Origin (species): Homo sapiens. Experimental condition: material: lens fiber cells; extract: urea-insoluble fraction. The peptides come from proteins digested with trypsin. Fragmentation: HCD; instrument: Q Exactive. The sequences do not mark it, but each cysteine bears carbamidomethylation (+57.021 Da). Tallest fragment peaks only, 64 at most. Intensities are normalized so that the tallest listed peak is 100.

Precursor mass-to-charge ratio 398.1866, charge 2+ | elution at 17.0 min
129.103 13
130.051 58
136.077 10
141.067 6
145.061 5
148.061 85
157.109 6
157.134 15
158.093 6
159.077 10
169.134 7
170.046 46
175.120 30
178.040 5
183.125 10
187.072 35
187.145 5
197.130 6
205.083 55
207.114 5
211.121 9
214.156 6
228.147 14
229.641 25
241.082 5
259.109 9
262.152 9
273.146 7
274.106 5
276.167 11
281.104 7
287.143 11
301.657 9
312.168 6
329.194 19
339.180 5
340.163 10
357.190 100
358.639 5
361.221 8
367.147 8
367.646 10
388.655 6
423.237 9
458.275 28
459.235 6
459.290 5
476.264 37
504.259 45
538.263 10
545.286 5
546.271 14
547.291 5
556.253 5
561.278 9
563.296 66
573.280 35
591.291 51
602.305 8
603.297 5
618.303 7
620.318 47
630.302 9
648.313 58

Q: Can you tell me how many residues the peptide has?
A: Residue count: 7.

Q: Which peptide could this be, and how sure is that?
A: RAEFSGE
Reliability: confident, 98%
Close rivals: none found

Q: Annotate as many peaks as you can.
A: y1 = 148.061 | y2 = 205.083 | b2 = 228.147 | b3 = 357.190 | b4 = 504.259 | b5 = 591.291 | b6 = 648.313 | y1-H2O = 130.051 | y2-H2O = 187.072 | y3-H2O = 274.106 | b2-NH3 = 211.121 | b3-H2O = 339.180 | b3-NH3 = 340.163 | b5-H2O = 573.280 | b5-H2O^2+ = 287.143 | b6-H2O = 630.302 | a3 = 329.194 | a4 = 476.264 | a5 = 563.296 | a6 = 620.318 | int(SG) = 145.061

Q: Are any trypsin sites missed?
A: The count is 1, after R1.

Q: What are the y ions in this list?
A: y1 and y2.